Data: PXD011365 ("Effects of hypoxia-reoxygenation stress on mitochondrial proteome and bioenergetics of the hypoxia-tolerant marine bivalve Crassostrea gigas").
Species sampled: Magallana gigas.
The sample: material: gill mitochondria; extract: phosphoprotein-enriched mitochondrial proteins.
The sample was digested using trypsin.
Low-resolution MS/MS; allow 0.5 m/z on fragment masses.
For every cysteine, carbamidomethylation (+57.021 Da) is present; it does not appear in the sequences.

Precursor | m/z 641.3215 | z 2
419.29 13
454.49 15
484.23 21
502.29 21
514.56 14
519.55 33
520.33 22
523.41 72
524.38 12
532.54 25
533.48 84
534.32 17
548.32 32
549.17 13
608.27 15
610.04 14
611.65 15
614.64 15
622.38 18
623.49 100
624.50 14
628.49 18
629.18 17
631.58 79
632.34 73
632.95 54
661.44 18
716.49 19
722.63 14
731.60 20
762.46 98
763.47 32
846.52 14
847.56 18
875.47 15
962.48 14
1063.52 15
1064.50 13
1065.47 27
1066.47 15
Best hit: MSTSITLENTGK (confident, 99%)
Modifications: none
Chemical formula: C52H92N14O21S
Calculated mass: 1280.6282 Da
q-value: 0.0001
Precursor neutral mass: 1280.628 Da
Residues whose order the peaks leave open: M1-S2, N9-K12
Interpreted peaks: y4 419.29 | b5-H2O 502.29 | b5 520.33 | y10++ 532.54 | y5 548.32 | y5 13C 549.17 | y6 661.44 | b7-H2O 716.49 | y7 762.46 | y7 13C 763.47 | y8 875.47 | y9 962.48 | y10 1063.52